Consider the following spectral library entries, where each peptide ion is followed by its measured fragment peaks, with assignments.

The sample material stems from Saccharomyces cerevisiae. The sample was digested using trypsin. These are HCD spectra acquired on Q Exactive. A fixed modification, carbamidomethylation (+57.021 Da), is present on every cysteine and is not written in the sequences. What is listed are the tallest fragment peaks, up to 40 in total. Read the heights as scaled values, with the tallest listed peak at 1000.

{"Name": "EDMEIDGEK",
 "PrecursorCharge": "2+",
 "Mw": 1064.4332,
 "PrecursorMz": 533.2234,
 "ions": [[84.045, 210, "Imm-E-H2O"], [84.081, 300, "Imm-K-NH3"], [86.097, 1000, "Imm-L/I"], [102.055, 305, "a1"], [104.053, 519, "Imm-M"], [120.081, 182], [129.102, 417, "y1-H2O"], [130.086, 298, "y1-NH3"], [136.076, 144], [143.117, 127], [147.112, 521, "y1"], [155.045, 133], [159.112, 87], [173.128, 125], [175.118, 118], [181.060, 115], [187.107, 114], [197.128, 138], [199.071, 115], [199.180, 380], [201.123, 121], [215.138, 143], [217.081, 83, "a2"], [227.065, 172, "b2-H2O"], [245.076, 160, "b2"], [248.159, 84], [261.090, 176, "internal-ME"], [333.176, 373, "y3"], [358.106, 138, "b3-H2O"], [420.213, 619], [448.202, 329, "y4"], [561.287, 301, "y5"], [580.226, 169], [621.273, 95], [672.318, 134, "y6-H2O"], [690.328, 231, "y6"], [693.308, 109], [742.363, 150], [821.366, 104, "y7"], [839.416, 281]]}
Posterior probability: 99%